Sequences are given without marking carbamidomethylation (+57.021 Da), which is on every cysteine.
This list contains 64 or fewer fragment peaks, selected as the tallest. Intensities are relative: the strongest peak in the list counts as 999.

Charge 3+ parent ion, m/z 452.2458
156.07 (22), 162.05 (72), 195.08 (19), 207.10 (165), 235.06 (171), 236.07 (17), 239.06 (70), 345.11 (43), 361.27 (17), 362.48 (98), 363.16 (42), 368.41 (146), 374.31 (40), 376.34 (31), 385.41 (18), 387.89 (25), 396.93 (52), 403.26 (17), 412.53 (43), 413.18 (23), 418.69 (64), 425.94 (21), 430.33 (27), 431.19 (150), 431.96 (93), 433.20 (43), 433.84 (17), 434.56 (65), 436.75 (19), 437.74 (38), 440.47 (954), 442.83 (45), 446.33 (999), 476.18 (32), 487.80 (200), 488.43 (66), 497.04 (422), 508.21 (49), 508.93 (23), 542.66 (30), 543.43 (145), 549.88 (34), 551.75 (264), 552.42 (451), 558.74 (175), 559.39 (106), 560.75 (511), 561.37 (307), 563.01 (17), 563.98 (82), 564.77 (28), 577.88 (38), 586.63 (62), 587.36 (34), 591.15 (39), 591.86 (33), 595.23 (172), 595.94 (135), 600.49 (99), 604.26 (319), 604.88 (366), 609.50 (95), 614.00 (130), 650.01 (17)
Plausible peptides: {"FSQLSAHAKTHK": "99%"}
PTMs: none
Molecular formula: C60H95N19O17
Calculated mass: 1353.7153 Da
Error: +0.2 ppm
Cleavage: one end was not made by the enzyme
Order taken from the database: S5-K12
Fragment matches:
* 207.10 = a2+
* 235.06 = b2+
* 345.11 = b3-H2O+
* 363.16 = b3+
* 431.19 = y8-H2O++
* 440.47 = y8++
* 446.33 = parent-H2O+++
* 476.18 = b4+
* 487.80 = y9-H2O++
* 497.04 = y9++
* 560.75 = y10++
* 604.26 = y11++

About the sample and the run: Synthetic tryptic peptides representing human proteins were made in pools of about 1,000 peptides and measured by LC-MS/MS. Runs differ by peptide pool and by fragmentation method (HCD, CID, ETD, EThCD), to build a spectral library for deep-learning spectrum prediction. The sample: run type: standard; material: synthetic tryptic peptide pool. Peptides were fragmented with CID and the spectra were recorded on Orbitrap Fusion ETD. MS2 resolution: low (0.5 m/z tolerance). Material: synthetic peptides.